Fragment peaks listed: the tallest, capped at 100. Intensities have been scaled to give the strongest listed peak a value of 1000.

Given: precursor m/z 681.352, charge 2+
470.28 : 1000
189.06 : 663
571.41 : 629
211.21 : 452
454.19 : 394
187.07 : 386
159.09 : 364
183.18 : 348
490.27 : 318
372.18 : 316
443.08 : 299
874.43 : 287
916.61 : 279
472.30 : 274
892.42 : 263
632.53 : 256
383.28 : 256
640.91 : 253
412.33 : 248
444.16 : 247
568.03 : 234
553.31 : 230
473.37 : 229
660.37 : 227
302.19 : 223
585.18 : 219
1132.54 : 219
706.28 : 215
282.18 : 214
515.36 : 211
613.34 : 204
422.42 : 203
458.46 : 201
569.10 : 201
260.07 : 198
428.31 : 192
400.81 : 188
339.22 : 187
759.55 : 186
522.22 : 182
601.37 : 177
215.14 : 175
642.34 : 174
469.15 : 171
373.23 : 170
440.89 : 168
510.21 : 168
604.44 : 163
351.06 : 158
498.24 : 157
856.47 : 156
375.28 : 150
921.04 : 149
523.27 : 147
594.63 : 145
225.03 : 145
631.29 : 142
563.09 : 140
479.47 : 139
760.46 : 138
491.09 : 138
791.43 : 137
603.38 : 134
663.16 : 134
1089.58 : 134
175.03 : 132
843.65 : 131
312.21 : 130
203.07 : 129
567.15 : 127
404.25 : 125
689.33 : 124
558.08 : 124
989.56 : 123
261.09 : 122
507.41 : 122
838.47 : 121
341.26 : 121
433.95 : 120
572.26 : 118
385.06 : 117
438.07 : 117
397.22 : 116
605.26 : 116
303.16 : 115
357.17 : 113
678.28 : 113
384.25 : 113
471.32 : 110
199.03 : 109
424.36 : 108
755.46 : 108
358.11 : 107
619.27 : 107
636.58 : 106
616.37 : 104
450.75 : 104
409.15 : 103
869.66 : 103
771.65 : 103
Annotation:
mz,ion
189.06,y2 +GL
260.07,y3 +A
373.23,y4 +L
470.28,y5 +P
571.41,y6 +T
187.07,b2 +SV
302.19,b3 +D
490.27,b5 +TS
678.28,b7 +MG
791.43,b8 +L
892.42,b9 +T
989.56,b10 +P
553.31,y6-18
472.30,b5-18
874.43,b9-18
159.09,a2
471.32,y5+i
491.09,b5+i
572.26,y6+i
Best hit: SVDTSMGLTPLAGL [confident]
Modifications: none | Chemical formula: C58H100N14O21S | Calculated mass: 1360.6908 Da | Bonds covered: 9 of 13 | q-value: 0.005 | Measured neutral mass: 1360.689 Da | Cleavage: one end was not made by the enzyme | Stretches of unproven order: S1-V2, T4-S5, M6-G7, G13-L14

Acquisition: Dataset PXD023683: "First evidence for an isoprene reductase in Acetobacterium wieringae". Digested with trypsin. For these measurements the instrument was Orbitrap Fusion Lumos and fragmentation was done by HCD. Fragment tolerance: 0.5 m/z.